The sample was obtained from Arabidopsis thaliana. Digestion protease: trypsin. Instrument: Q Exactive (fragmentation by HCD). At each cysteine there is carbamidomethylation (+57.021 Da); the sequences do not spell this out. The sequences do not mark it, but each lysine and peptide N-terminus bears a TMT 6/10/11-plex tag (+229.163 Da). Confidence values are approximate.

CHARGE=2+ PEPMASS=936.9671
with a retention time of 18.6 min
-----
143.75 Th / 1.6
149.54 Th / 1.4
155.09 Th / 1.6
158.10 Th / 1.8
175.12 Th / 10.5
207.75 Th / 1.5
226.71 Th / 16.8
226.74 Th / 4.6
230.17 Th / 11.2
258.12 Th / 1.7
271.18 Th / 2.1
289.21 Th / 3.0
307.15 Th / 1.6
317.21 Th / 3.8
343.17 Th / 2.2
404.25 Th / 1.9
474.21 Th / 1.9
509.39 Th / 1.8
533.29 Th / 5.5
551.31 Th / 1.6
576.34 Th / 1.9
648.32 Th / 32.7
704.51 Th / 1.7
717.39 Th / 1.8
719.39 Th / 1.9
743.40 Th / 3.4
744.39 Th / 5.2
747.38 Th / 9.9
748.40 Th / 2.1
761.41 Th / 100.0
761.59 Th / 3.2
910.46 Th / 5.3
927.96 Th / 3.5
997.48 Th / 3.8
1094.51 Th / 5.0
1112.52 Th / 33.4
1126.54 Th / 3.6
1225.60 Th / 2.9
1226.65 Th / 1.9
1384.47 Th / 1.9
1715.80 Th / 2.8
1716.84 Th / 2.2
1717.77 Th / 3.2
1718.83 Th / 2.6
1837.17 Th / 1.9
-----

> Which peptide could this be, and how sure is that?
SSEDVYSDPGSTMLR
How sure: almost certain

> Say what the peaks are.
- 155.09: int. PG
- 158.10: y1-NH3
- 175.12: y1
- 230.17: whole tag
- 271.18: y2-NH3
- 289.21: a1
- 317.21: b1
- 343.17: int. PGST
- 404.25: b2
- 474.21: int. PGSTM
- 533.29: b3
- 648.32: b4
- 719.39: a5
- 743.40: y7-H2O
- 744.39: y7-NH3
- 747.38: b5
- 761.41: y7
- 910.46: b6
- 927.96: parent-H2O++
- 997.48: b7
- 1094.51: b8-H2O
- 1112.52: b8
- 1126.54: y10
- 1225.60: y11

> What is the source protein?
Probable glutamyl endopeptidase, chloroplastic (GEP, Q8VZF3), residues 515 to 529 (other genes whose proteins hold it: 4).

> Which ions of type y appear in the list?
y1, y7, y10 and y11.